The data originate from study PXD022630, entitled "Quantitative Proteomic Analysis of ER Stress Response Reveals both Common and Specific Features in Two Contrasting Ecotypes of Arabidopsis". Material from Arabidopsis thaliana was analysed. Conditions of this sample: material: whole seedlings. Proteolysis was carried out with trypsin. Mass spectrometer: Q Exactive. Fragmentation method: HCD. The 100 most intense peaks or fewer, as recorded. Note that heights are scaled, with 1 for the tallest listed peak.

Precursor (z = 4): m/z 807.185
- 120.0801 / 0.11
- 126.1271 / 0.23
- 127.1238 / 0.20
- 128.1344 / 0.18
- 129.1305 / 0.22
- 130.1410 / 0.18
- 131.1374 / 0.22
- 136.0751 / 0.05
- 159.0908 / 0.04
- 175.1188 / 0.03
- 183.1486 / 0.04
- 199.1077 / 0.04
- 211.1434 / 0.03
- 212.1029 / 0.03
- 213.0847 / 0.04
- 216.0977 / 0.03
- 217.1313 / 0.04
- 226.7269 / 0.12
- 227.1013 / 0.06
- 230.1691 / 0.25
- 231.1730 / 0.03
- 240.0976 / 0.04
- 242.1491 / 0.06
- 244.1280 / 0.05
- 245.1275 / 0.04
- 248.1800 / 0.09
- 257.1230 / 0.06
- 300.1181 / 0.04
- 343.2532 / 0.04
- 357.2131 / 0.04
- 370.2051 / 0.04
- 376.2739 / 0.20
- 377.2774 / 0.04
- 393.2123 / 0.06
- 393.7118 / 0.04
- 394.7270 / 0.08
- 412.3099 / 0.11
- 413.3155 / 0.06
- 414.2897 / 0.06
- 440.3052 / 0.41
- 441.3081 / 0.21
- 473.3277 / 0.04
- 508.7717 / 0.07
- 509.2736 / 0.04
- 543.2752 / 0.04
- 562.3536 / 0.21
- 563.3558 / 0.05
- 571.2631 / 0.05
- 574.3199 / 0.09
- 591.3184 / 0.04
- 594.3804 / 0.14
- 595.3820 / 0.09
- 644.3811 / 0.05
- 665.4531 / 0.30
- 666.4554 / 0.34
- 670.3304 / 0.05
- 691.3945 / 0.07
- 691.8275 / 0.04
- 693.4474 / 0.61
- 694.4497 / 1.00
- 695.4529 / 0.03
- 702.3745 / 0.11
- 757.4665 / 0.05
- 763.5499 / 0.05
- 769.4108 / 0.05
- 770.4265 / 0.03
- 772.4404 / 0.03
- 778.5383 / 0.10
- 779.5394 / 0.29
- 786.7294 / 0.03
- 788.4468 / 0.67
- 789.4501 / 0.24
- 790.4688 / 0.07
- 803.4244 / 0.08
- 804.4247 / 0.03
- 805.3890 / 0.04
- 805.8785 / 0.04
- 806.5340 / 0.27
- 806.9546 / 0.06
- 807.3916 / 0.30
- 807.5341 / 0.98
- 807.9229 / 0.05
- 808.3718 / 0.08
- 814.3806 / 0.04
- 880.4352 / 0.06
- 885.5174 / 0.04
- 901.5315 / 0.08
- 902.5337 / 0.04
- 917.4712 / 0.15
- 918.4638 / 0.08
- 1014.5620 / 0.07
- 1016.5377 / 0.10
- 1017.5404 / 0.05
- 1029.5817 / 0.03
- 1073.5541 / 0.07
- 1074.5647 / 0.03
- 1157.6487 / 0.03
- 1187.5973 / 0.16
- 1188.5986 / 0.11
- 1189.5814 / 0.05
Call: [TMT6plex]-LAC[Carbamidomethyl]QTNVGNPDSTGLVVIQQLPEWK[TMT6plex] (prob. 99%)
Modified residues: a TMT 6/10/11-plex tag on the N-terminus, carbamidomethylation on C3 and a TMT 6/10/11-plex tag on K25; Molecular formula: C137[13C]8H235N35[15N]2O43S; Intensity explained: 38%; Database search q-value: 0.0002; Precursor neutral mass: 3224.711 Da; Order taken from the database: P10-I18
Peaks accounted for:
y(1): 376.2739
y(2): 562.3536
y(3): 691.3945
y(4): 788.4468
y(4) 2+: 394.7270
y(5): 901.5315
y(6): 1029.5817
y(7): 1157.6487
b(1): 343.2532
b(2): 414.2897
b(3): 574.3199
b(4): 702.3745
b(5): 803.4244
b(6): 917.4712
b(7): 1016.5377
b(8): 1073.5541
b(9): 1187.5973
y(4)-H2O: 770.4265
int(PDS): 300.1181
int(IQQ): 370.2051
int(PDSTGL): 571.2631
immonium W: 159.0908
intact tag: 230.1691
reporter: 126.1271
reporter: 127.1238
reporter: 128.1344
reporter: 129.1305
reporter: 130.1410
reporter: 131.1374
intact tag iso1: 231.1730
y(1) iso1: 377.2774
y(2) iso1: 563.3558
y(4) iso1: 789.4501
b(5) iso1: 804.4247
y(5) iso1: 902.5337
b(6) iso1: 918.4638
b(7) iso1: 1017.5404
b(8) iso1: 1074.5647
b(9) iso1: 1188.5986